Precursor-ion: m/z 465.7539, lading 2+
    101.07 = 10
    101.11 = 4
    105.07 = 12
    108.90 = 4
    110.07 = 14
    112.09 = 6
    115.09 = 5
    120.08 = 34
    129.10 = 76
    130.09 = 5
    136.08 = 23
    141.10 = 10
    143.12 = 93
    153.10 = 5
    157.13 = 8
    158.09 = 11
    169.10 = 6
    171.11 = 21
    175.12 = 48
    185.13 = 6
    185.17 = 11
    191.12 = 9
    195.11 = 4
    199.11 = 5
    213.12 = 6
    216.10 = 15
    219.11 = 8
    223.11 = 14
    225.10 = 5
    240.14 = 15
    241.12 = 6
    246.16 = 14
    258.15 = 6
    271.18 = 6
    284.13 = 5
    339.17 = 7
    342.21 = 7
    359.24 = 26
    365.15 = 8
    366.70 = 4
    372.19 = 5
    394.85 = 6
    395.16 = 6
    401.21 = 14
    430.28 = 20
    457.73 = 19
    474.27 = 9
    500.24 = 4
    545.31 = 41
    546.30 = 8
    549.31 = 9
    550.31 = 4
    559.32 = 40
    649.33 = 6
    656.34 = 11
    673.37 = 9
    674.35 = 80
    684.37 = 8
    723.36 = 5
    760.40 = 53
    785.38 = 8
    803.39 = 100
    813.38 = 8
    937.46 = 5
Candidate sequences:
1. GISQADLAR: secure, 99%
Elemental formula: C38H67N13O14
Bond coverage: 7 of 8
Taxon: Cupriavidus metallidurans
Neutral mass: 929.493 Da
Order taken from the database: G1-I2
Assigned peaks:
    101.07 = 10 (immonium Q)
    101.11 = 4 (?)
    105.07 = 12 (?)
    108.90 = 4 (?)
    110.07 = 14 (?)
    112.09 = 6 (immonium R-17)
    115.09 = 5 (?)
    120.08 = 34 (?)
    129.10 = 76 (?)
    130.09 = 5 (?)
    136.08 = 23 (?)
    141.10 = 10 (?)
    143.12 = 93 (a2)
    153.10 = 5 (b2-18)
    157.13 = 8 (?)
    158.09 = 11 (y1-17)
    169.10 = 6 (?)
    171.11 = 21 (b2)
    175.12 = 48 (y1)
    185.13 = 6 (?)
    185.17 = 11 (?)
    191.12 = 9 (?)
    195.11 = 4 (?)
    199.11 = 5 (?)
    213.12 = 6 (?)
    216.10 = 15 (?)
    219.11 = 8 (?)
    223.11 = 14 (?)
    225.10 = 5 (?)
    240.14 = 15 (b3-18)
    241.12 = 6 (?)
    246.16 = 14 (y2)
    258.15 = 6 (b3)
    271.18 = 6 (?)
    284.13 = 5 (?)
    339.17 = 7 (?)
    342.21 = 7 (y3-17)
    359.24 = 26 (y3)
    365.15 = 8 (?)
    366.70 = 4 (?)
    372.19 = 5 (y7-17^2)
    394.85 = 6 (?)
    395.16 = 6 (?)
    401.21 = 14 (?)
    430.28 = 20 (?)
    457.73 = 19 (?)
    474.27 = 9 (y4)
    500.24 = 4 (?)
    545.31 = 41 (y5)
    546.30 = 8 (?)
    549.31 = 9 (?)
    550.31 = 4 (?)
    559.32 = 40 (?)
    649.33 = 6 (?)
    656.34 = 11 (y6-17)
    673.37 = 9 (y6)
    674.35 = 80 (?)
    684.37 = 8 (?)
    723.36 = 5 (?)
    760.40 = 53 (y7)
    785.38 = 8 (?)
    803.39 = 100 (?)
    813.38 = 8 (?)
    937.46 = 5 (?)

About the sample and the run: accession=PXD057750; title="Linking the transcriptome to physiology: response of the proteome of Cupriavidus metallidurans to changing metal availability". The sample material stems from Cupriavidus metallidurans CH34. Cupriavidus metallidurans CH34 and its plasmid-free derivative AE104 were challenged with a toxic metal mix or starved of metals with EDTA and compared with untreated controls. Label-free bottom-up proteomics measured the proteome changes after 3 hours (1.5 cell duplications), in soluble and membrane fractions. The sample: medium: Tris-buffered mineral salt medium with sodium gluconate. The proteins had been digested by trypsin. Setup: Orbitrap Exploris 480, HCD.